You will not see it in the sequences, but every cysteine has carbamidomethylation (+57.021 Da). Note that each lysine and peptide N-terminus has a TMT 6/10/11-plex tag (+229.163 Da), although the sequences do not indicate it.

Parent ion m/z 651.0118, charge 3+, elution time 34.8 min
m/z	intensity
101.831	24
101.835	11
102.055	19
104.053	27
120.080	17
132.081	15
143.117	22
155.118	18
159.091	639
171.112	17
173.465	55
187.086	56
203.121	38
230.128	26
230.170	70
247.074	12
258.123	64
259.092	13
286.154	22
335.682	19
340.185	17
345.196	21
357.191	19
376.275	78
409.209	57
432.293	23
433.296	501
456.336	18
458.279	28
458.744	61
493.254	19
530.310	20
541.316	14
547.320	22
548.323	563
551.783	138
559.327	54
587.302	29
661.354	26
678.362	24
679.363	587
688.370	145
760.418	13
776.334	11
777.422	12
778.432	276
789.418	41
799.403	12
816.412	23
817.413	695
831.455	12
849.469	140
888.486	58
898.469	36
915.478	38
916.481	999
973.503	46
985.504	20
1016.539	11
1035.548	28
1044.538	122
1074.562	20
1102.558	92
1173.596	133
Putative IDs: {"DLTEEVWAVMDGK": "99%"}
Modifications: only the fixed ones; Monoisotopic mass: 1950.0174 Da; Mass error: -2.0 ppm; Intensity explained: 86%; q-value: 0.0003; Organism: Chaetomium thermophilum; Precursor neutral mass: 1950.014 Da; Residues whose order the peaks leave open: none
Fragment assignments:
376.28,y1
433.30,y2
548.32,y3
679.36,y4
340.19,y4++
778.43,y5
849.47,y6
1035.55,y7
345.20,b1
458.28,b2
559.33,b3
688.37,b4
817.41,b5
916.48,b6
1102.56,b7
1173.60,b8
530.31,y3-H2O
661.35,y4-H2O
760.42,y5-H2O
831.46,y6-H2O
541.32,b3-H2O
799.40,b5-H2O
898.47,b6-H2O
789.42,a5
888.49,a6
1074.56,a7
143.12,internal AV-CO
171.11,internal AV
230.13,internal WA-CO
247.07,internal MD
258.12,internal WA
259.09,internal EE
286.15,internal VW
357.19,internal VWA
102.06,imm. E
104.05,imm. M
159.09,imm. W
230.17,cleaved tag

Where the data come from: This one is from Thermochaetoides thermophila. Protease: trypsin. Instrument = Q Exactive Plus; fragmentation = HCD.